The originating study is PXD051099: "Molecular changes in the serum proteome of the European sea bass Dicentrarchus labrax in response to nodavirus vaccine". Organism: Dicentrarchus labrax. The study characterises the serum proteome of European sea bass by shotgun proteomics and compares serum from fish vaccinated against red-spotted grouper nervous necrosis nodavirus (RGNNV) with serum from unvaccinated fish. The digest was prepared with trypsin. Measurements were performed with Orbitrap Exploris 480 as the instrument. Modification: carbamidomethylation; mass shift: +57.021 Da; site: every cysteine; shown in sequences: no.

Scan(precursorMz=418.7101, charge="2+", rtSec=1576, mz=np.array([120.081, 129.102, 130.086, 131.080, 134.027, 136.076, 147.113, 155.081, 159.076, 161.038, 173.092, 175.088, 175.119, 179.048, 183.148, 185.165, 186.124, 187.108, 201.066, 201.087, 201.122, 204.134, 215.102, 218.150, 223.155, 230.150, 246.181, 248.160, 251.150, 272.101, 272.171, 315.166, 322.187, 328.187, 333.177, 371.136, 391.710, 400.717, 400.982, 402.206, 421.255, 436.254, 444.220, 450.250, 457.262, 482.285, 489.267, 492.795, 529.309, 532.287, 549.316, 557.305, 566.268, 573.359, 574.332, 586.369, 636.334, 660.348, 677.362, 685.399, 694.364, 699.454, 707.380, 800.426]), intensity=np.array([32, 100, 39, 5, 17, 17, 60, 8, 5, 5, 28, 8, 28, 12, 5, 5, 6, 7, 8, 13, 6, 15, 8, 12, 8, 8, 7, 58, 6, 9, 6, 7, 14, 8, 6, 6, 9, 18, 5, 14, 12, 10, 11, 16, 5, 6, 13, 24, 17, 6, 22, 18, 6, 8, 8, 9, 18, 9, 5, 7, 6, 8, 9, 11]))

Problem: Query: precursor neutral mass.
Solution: 835.406 Da; that is (m/z − 1.00728) times 2.

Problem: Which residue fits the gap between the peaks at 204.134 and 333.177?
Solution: Gap of 129.043 observed, consistent with residue mass 129.043 for glutamate (E).

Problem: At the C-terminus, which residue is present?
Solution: K, lysine.

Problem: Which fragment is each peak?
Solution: 147.113 y1 | 204.134 y2 | 333.177 y3 | 489.267 y5 | 636.334 y6 | 201.087 b2 | 129.102 y1-H2O | 130.086 y1-NH3 | 186.124 y2-H2O | 187.108 y2-NH3 | 315.166 y3-H2O | 173.092 a2 | 120.081 imm. F

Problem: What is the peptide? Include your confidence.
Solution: AEFGVEGK (98%)